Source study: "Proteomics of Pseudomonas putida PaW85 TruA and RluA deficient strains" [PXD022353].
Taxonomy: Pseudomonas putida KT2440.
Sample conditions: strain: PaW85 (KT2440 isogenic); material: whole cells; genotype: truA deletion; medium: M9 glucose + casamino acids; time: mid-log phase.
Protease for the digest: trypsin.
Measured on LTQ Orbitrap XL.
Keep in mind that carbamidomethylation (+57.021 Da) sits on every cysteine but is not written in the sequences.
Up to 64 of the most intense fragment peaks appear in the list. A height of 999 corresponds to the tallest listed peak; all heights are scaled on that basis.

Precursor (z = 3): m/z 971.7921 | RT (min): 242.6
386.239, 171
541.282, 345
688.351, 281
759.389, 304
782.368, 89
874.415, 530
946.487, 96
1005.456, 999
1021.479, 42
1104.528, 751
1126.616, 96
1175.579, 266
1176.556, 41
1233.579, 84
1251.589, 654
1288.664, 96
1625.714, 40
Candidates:
1) NADELAQKYAALCDVFVMDAFGTAHR - fairly confident, 90%
Modifications: only the fixed ones
Molecular formula: C127H193N35O40S2
Share of listed intensity explained: 89%
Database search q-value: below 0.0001
Species: Pseudomonas putida
Stretches of unproven order: N1-A10, C13-V15, F16-V17, G22-R26
Assigned peaks:
541.282 y5
688.351 y6
759.389 y7
874.415 y8
1005.456 y9
1251.589 y11
1625.714 y14
1104.528 b10
1175.579 b11
1288.664 b12
1233.579 y11-H2O